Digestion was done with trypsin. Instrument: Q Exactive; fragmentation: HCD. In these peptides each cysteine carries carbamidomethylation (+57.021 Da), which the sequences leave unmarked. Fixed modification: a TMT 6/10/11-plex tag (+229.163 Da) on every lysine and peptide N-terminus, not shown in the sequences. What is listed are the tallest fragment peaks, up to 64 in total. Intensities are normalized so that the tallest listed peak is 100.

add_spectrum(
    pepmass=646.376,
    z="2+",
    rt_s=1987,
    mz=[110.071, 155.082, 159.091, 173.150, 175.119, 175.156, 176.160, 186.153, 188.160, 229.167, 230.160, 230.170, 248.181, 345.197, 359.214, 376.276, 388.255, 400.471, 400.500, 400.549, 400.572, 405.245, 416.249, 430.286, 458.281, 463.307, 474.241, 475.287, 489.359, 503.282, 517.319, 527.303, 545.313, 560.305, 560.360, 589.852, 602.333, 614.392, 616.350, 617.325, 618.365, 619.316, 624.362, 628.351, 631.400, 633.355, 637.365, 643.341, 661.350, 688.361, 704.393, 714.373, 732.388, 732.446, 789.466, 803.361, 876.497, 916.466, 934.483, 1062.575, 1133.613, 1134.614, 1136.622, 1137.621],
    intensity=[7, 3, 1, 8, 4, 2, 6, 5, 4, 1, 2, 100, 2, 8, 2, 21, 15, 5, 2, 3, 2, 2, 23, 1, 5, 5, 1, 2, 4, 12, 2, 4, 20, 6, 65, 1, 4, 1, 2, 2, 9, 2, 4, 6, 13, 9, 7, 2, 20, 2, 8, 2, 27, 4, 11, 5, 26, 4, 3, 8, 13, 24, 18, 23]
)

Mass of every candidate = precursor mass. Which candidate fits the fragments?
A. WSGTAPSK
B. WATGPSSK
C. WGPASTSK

A, that is, WSGTAPSK.

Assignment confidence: 0.99
Peak annotations: 230.17 = cleaved tag, 560.36 = y3, 732.39 = b5, 876.50 = y7, 416.25 = b1, 376.28 = y1, 661.35 = b4, 388.26 = a1, 631.40 = y4, 503.28 = b2, 789.47 = y6, 633.36 = a4, 704.39 = a5, 637.37 = parent-H2O²⁺, 560.31 = b3, 463.31 = y2, 732.45 = y5, 916.47 = b7, 643.34 = b4-H2O, 475.29 = a2, 714.37 = b5-H2O, 159.09 = imm(W)